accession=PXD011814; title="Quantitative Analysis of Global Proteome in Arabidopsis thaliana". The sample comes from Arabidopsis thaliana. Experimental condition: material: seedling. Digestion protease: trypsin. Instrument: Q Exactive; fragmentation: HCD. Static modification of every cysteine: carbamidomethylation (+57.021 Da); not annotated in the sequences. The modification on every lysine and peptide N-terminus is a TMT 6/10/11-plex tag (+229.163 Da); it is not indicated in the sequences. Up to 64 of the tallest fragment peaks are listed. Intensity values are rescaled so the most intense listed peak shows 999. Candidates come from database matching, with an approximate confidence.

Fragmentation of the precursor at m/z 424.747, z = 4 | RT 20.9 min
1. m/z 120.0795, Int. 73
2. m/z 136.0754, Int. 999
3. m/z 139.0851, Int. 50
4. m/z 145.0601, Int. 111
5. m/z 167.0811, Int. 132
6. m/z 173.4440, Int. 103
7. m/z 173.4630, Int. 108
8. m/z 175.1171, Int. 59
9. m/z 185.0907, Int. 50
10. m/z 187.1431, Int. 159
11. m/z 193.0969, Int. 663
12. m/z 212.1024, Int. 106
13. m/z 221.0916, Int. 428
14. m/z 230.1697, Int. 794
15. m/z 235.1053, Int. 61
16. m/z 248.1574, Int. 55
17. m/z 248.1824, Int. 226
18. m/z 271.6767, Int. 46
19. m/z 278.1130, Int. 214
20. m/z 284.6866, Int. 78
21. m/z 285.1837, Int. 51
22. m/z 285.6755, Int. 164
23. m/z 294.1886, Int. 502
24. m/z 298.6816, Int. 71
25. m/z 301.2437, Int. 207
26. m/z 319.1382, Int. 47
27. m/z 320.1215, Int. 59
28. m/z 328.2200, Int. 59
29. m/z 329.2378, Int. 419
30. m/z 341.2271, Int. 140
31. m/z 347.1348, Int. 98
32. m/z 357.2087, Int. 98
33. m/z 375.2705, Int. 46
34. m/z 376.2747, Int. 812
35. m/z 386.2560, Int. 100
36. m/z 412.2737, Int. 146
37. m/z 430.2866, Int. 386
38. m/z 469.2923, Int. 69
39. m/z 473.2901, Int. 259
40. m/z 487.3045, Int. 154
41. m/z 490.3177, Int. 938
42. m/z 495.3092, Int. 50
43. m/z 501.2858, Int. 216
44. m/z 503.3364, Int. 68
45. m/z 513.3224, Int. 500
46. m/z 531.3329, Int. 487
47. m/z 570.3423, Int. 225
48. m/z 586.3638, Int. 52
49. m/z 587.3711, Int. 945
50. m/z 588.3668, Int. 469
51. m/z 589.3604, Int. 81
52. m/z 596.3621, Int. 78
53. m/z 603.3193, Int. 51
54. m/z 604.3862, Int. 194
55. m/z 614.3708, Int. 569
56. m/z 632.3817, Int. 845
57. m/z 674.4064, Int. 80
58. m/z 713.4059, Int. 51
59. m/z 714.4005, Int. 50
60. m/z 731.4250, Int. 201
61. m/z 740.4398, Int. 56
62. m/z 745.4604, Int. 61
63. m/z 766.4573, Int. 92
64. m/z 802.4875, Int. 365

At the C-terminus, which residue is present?
Lysine, K.

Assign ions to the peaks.
376.27 [y1] | 490.32 [y2] | 587.37 [y3] | 294.19 [y3++] | 674.41 [y4] | 731.43 [y5] | 329.24 [b1] | 430.29 [b2] | 531.33 [b3] | 632.38 [b4] | 745.46 [b5] | 802.49 [b6] | 473.29 [y2-NH3] | 570.34 [y3-NH3] | 285.68 [y3-NH3++] | 713.41 [y5-H2O] | 714.40 [y5-NH3] | 357.21 [y5-H2O++] | 412.27 [b2-H2O] | 513.32 [b3-H2O] | 614.37 [b4-H2O] | 301.24 [a1] | 503.34 [a3] | 604.39 [a4] | 145.06 [internal-GS] | 167.08 [internal-SP-H2O] | 185.09 [internal-SP] | 193.10 [internal-GY-CO] | 212.10 [internal-PN] | 221.09 [internal-GY] | 278.11 [internal-GYG] | 136.08 [imm Y] | 230.17 [intact tag]

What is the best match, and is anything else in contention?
{"VTTTIGYGSPNK": "confident"}